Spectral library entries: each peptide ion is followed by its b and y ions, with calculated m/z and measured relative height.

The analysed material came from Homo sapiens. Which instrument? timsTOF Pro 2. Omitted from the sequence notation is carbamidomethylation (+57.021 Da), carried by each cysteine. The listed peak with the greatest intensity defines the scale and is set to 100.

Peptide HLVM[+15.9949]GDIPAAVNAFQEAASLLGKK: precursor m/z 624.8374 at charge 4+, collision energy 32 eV
249.131 : 100% "b4++"
350.219 : 80% "b3+"
445.313 : 56% "y4+"
497.254 : 50% "b4+"
596.340 : 43% "y11++"
631.859 : 42% "y12++"
645.429 : 29% "y6+"
653.335 : 29% "b13++"
669.302 : 51% "b6+"
688.880 : 71% "y13++"
716.466 : 56% "y7+"
738.414 : 79% "y14++"
773.933 : 62% "y15++"
782.387 : 50% "b7+"
787.504 : 31% "y8+"
857.978 : 70% "y17++"
916.546 : 38% "y9+"
1000.544 : 47% "y20++"
1044.605 : 42% "y10+"
1111.567 : 45% "b22++"

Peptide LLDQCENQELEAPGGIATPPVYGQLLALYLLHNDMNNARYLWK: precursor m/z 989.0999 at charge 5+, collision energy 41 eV
470.261 : 97% "b4+"
630.292 : 64% "b5+"
759.334 : 77% "b6+"
836.478 : 51% "y6+"
873.377 : 100% "b7+"
1001.436 : 28% "b8+"
1032.528 : 56% "y16++"
1130.478 : 44% "b9+"
1243.562 : 47% "b10+"
1372.605 : 22% "b11+"
1443.642 : 68% "b12+"
1501.789 : 99% "y25++"
1540.695 : 88% "b13+"

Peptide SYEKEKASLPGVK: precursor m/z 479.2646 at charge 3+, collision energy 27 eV
246.181 : 10% "y2+"
251.103 : 16% "b2+"
303.203 : 13% "y3+"
380.145 : 13% "b3+"
400.255 : 100% "y4+"
418.711 : 28% "b7++"
462.227 : 24% "b8++"
464.777 : 36% "y9++"
513.340 : 18% "y5+"
518.769 : 20% "b9++"
528.824 : 53% "y10++"
593.346 : 39% "y11++"
595.806 : 16% "b11++"
600.372 : 26% "y6+"
637.283 : 20% "b5+"
645.340 : 30% "b12++"
671.409 : 27% "y7+"
674.877 : 16% "y12++"
765.378 : 6% "b6+"
799.504 : 28% "y8+"
836.415 : 9% "b7+"
923.447 : 11% "b8+"
928.546 : 19% "y9+"
1036.531 : 11% "b9+"
1056.641 : 16% "y10+"
1190.605 : 14% "b11+"

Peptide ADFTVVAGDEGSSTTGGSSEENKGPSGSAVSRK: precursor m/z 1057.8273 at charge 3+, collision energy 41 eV
473.259 : 74% "y10++"
489.314 : 100% "y4+"
534.256 : 52% "b5+"
704.361 : 69% "b7+"
917.948 : 10% "y19++"
1234.560 : 50% "y26++"
1270.079 : 77% "y27++"
1319.613 : 63% "y28++"

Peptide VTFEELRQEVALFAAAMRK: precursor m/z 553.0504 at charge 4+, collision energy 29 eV
324.187 : 100% "y6++"
502.264 : 76% "b8++"
505.292 : 76% "y4+"
566.785 : 60% "b9++"
576.329 : 53% "y5+"
647.366 : 66% "y6+"
794.434 : 83% "y7+"
907.518 : 78% "y8+"
1003.521 : 18% "b8+"

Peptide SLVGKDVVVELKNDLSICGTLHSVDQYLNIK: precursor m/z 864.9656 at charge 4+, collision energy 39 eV
201.123 : 72% "b2+"
244.166 : 50% "y4++"
357.213 : 34% "b4+"
374.240 : 69% "y3+"
570.337 : 37% "b11++"
608.820 : 63% "y10++"
699.404 : 39% "b7+"
778.446 : 29% "y6+"
805.462 : 15% "b15++"
893.473 : 36% "y7+"
897.540 : 31% "b9+"
924.470 : 62% "y16++"
1026.583 : 79% "b10+"
1064.570 : 59% "b20++"
1079.573 : 33% "y9+"
1095.547 : 100% "y19++"
1139.667 : 67% "b11+"
1159.594 : 71% "y20++"
1216.136 : 72% "y21++"
1216.632 : 42% "y10+"
1487.785 : 58% "y13+"

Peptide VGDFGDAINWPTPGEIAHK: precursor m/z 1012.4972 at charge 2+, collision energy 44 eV
355.209 : 57% "y3+"
591.241 : 100% "b6+"
662.278 : 48% "b7+"
751.410 : 75% "y7+"
775.362 : 58% "b8+"
852.457 : 50% "y8+"
889.405 : 72% "b9+"
949.510 : 52% "y9+"
1135.589 : 20% "y10+"
1249.632 : 84% "y11+"
1273.585 : 39% "b12+"
1548.781 : 42% "y14+"

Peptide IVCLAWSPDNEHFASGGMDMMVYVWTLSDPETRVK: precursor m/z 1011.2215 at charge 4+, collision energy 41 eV
373.190 : 59% "b3+"
486.274 : 28% "b4+"
503.330 : 36% "y4+"
557.312 : 100% "b5+"
666.351 : 56% "y11++"
711.827 : 68% "b12++"
729.425 : 33% "y6+"
743.391 : 61% "b6+"
797.417 : 33% "y13++"
830.423 : 37% "b7+"
931.484 : 51% "y8+"
1044.568 : 51% "y9+"
1158.047 : 42% "y20++"
1201.563 : 38% "y21++"
1310.616 : 60% "y23++"
1331.695 : 37% "y11+"
1430.764 : 76% "y12+"

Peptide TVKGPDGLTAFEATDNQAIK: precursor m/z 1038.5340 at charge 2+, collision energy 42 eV
260.197 : 76% "y2+"
329.218 : 71% "b3+"
483.293 : 100% "b5+"
598.320 : 66% "b6+"
860.447 : 63% "y8+"
940.510 : 36% "b10+"
989.490 : 72% "y9+"
1087.578 : 7% "b11+"
1136.558 : 70% "y10+"
1207.595 : 58% "y11+"
1287.658 : 92% "b13+"
1421.727 : 54% "y13+"

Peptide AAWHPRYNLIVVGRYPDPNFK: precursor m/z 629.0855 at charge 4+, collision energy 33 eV
253.142 : 14% "y4++"
440.714 : 28% "y7++"
466.220 : 27% "b4+"
505.277 : 100% "y4+"
547.275 : 28% "y9++"
555.286 : 58% "b9++"
596.809 : 31% "y10++"
611.828 : 38% "b10++"
646.343 : 41% "y11++"
661.362 : 9% "b11++"
702.885 : 42% "y12++"
717.357 : 20% "y6+"
759.427 : 36% "y13++"
816.449 : 26% "y14++"
976.031 : 26% "y16++"
996.480 : 18% "b8+"
1005.029 : 32% "b17++"
1024.557 : 27% "y17++"
1109.564 : 41% "b9+"
1110.577 : 27% "b19++"
1192.611 : 27% "y10+"

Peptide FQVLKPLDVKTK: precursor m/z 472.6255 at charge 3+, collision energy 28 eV
248.160 : 100% "y2+"
276.134 : 42% "b2+"
375.203 : 30% "b3+"
376.255 : 62% "y3+"
400.747 : 58% "y7++"
464.795 : 23% "y8++"
475.324 : 25% "y4+"
521.337 : 33% "y9++"
570.871 : 45% "y10++"
590.351 : 43% "y5+"
616.382 : 44% "b5+"
634.900 : 37% "y11++"
635.382 : 34% "b11++"
703.435 : 16% "y6+"
800.488 : 49% "y7+"
928.583 : 3% "y8+"
941.545 : 35% "b8+"
1041.667 : 20% "y9+"

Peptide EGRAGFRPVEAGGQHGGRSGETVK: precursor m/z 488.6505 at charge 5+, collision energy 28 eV
343.172 : 12% "b3+"
471.231 : 29% "b5+"
485.764 : 45% "b9++"
514.268 : 67% "y10++"
550.286 : 99% "b10++"
578.297 : 55% "y11++"
614.315 : 100% "b12++"
618.299 : 62% "b6+"
635.318 : 48% "y13++"
642.826 : 62% "b13++"
706.855 : 48% "b14++"
784.892 : 58% "y16++"
890.469 : 19% "y9+"

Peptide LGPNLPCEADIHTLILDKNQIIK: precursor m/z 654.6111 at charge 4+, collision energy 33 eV
373.281 : 73% "y3+"
382.208 : 99% "b4+"
429.756 : 91% "y7++"
486.298 : 76% "y8++"
495.293 : 91% "b5+"
501.340 : 57% "y4+"
592.345 : 56% "b6+"
615.382 : 24% "y5+"
649.906 : 58% "y11++"
659.316 : 95% "b12++"
709.840 : 35% "b13++"
718.435 : 100% "y12++"
752.376 : 61% "b7+"
766.382 : 60% "b14++"
774.977 : 15% "y13++"
832.491 : 27% "y14++"
858.504 : 32% "y7+"
881.419 : 31% "b8+"
932.531 : 78% "y16++"
952.456 : 60% "b9+"
971.588 : 47% "y8+"
1012.546 : 77% "y17++"
1061.072 : 62% "y18++"
1067.483 : 47% "b10+"
1084.672 : 10% "y9+"
1197.757 : 47% "y10+"

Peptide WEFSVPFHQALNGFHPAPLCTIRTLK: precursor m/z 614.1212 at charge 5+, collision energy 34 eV
463.198 : 41% "b3+"
502.800 : 63% "y8++"
550.230 : 58% "b4+"
551.326 : 8% "y9++"
630.430 : 56% "y5+"
635.371 : 100% "y11++"
703.900 : 52% "y12++"
731.477 : 47% "y6+"
757.365 : 41% "b13++"
777.435 : 58% "y13++"
805.945 : 60% "y14++"
891.508 : 37% "y7+"
899.428 : 13% "b15++"
1004.592 : 35% "y8+"
1019.057 : 29% "y18++"
1087.586 : 68% "y19++"
1101.645 : 35% "y9+"
1269.735 : 56% "y11+"